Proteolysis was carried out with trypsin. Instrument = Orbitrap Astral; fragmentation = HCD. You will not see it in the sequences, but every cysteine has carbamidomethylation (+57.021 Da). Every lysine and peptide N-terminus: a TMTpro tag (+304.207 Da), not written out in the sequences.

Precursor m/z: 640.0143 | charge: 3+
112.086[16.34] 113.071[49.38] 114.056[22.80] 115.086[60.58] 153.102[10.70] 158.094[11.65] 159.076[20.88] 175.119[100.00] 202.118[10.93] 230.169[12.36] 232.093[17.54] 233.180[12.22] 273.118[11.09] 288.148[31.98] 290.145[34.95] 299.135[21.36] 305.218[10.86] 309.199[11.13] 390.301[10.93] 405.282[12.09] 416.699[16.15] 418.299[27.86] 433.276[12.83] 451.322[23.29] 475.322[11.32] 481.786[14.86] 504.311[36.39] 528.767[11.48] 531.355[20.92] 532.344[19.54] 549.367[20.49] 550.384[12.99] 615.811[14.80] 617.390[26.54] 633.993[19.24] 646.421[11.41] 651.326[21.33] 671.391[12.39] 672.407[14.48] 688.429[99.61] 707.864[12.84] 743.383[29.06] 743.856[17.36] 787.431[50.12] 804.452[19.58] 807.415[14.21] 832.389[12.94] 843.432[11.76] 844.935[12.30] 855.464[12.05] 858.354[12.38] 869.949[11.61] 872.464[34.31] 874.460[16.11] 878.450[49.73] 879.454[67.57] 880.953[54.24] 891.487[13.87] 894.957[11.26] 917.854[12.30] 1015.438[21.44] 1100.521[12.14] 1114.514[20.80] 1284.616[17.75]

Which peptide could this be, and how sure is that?
QALAVVAEQEREDR
Probability correct: 0.99

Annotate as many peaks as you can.
  175.119 y1
  688.429 b4
  504.311 b2
  290.145 y2
  872.464 b13(2+)
  288.148 y4(2+)
  743.383 y13(2+)
  617.390 b3
  1015.438 y8-NH3
  651.326 y11(2+)
  1114.514 y9-NH3
  1284.616 y11-NH3
  112.086 immonium R-NH3
  416.699 y6(2+)
  615.811 y10(2+)
  832.389 y6
  707.864 y12(2+)
  433.276 b1
  405.282 a1
  158.094 y1-NH3
  273.118 y2-NH3

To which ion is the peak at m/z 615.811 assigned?
Peak at m/z 615.811, assigned y10(2+): the last 10 residues (VVAEQEREDR), charge 2+.